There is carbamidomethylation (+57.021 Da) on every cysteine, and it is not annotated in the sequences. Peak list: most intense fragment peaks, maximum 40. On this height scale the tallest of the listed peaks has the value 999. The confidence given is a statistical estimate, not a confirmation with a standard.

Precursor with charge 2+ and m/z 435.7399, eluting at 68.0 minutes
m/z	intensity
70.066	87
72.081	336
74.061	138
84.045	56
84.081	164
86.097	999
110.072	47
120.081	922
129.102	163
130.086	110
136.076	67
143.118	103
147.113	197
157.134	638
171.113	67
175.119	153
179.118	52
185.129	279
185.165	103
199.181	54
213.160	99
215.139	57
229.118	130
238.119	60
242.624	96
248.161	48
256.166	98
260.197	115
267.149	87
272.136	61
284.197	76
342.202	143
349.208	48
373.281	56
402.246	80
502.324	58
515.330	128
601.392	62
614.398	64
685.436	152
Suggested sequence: FFNLTTK
Assignment confidence: 95%
Alternatives: none found
Mods: none; Molecular formula: C42H63N9O11; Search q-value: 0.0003; Precursor neutral mass: 869.465 Da
Fragment annotation: y1 147.11; y2 248.16; y3 349.21; y1-18 129.10; y1-17 130.09; a2 267.15; imm T 74.06; imm K-17 84.08; imm L/I 86.10; imm F 120.08

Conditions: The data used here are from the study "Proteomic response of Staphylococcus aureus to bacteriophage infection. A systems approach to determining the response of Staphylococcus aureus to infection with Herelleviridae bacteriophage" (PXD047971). Species: Staphylococcus aureus. Sample details: strain: SA191REV (sequence type 239); material: cells; medium: LB. Proteolysis: trypsin. MS used: Q Exactive HF.